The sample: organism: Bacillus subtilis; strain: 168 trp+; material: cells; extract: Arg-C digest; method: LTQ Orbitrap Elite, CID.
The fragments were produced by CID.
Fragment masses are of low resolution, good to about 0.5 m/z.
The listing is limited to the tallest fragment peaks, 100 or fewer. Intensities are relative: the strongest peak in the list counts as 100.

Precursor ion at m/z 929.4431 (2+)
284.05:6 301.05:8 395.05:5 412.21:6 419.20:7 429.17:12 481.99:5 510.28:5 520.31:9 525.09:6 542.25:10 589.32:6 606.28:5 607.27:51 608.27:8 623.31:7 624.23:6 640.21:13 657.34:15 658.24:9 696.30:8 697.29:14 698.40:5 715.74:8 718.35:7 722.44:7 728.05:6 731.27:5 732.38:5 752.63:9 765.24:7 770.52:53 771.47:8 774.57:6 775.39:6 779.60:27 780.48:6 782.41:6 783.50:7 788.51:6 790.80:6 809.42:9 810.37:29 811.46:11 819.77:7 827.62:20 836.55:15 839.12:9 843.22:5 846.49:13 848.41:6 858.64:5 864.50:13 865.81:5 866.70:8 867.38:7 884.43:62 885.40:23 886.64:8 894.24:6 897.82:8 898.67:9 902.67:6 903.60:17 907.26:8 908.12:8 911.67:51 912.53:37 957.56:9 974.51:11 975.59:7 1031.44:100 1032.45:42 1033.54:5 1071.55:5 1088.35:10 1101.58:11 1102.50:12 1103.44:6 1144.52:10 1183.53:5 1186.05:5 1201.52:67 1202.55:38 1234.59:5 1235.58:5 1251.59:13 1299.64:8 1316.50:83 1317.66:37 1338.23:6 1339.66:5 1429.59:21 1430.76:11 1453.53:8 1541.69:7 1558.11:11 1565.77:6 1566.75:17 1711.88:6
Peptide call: WNQIN(+0.98)GLFNYSTGSQK (prob. 0.99)
Monoisotopic mass: 1856.8693 Da
Mass error: +1.2 ppm
Intensity explained: 69%
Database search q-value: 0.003
Neutral mass: 1856.872 Da
Stretches of unproven order: G13-Q15
Fragment assignments:
* 419.20 = y4
* 520.31 = y5
* 607.27 = y6
* 770.52 = y7
* 884.43 = y8
* 1031.44 = y9
* 1144.52 = y10
* 1201.52 = y11
* 1316.50 = y12
* 1429.59 = y13
* 779.60 = y14++
* 836.55 = y15++
* 301.05 = b2
* 429.17 = b3
* 542.25 = b4
* 657.34 = b5
* 974.51 = b8
* 1088.35 = b9
* 1251.59 = b10
* 1711.88 = b15
* 589.32 = y6-H2O
* 867.38 = y8-NH3
* 1183.53 = y11-H2O
* 1299.64 = y12-NH3
* 284.05 = b2-NH3
* 412.21 = b3-NH3
* 525.09 = b4-NH3
* 640.21 = b5-NH3
* 696.30 = b6-H2O
* 697.29 = b6-NH3
* 809.42 = b7-H2O
* 810.37 = b7-NH3
* 957.56 = b8-NH3
* 1071.55 = b9-NH3
* 1234.59 = b10-NH3
* 1565.77 = b14-H2O
* 1566.75 = b14-NH3
* 827.62 = b7 or y15-H2O++
* 608.27 = y6 iso1
* 698.40 = b6-NH3 iso1
* 771.47 = y7 iso1
* 811.46 = b7-NH3 iso1
* 885.40 = y8 iso1
* 975.59 = b8 iso1
* 1032.45 = y9 iso1
* 1202.55 = y11 iso1
* 1235.58 = b10-NH3 iso1
* 1317.66 = y12 iso1
* 1430.76 = y13 iso1